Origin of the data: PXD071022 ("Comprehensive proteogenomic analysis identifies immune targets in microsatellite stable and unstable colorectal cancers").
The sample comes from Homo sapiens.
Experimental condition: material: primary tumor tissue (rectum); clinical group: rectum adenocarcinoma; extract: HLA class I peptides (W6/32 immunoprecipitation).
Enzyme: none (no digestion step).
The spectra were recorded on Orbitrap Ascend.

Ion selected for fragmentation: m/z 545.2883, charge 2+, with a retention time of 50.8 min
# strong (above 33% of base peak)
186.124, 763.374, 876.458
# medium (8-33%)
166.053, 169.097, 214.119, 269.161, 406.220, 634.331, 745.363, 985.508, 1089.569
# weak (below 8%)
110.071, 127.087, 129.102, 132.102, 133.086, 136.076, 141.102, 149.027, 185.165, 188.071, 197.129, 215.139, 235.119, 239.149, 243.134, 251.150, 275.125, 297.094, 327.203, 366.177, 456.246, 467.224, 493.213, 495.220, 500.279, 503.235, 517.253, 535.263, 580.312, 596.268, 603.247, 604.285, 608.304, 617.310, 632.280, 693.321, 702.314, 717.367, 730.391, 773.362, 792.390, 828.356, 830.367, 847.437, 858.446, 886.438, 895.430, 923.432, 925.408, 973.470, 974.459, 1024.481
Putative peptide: NVIEVEHHL
Reliability: secure
Modified residues: none; Formula: C48H76N14O15; Calculated monoisotopic mass: 1088.5615 Da; Cleavages seen: 7 of 8; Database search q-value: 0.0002; Source protein: Lysyl oxidase homolog 3 (LOXL3, P58215); Protein positions: 156-164; Species: Homo sapiens
Assignments:
mz,ion
132.102,y1
269.161,y2
406.220,y3
535.263,y4
634.331,y5
763.374,y6
876.458,y7
214.119,b2
327.203,b3
456.246,b4
251.150,y2-H2O
517.253,y4-H2O
745.363,y6-H2O
858.446,y7-H2O
186.124,a2
1089.569,p
215.139,internal IE-CO
243.134,internal IE
275.125,internal HH
366.177,internal VEH
495.220,internal EVEH
503.235,internal VEHH
110.071,imm H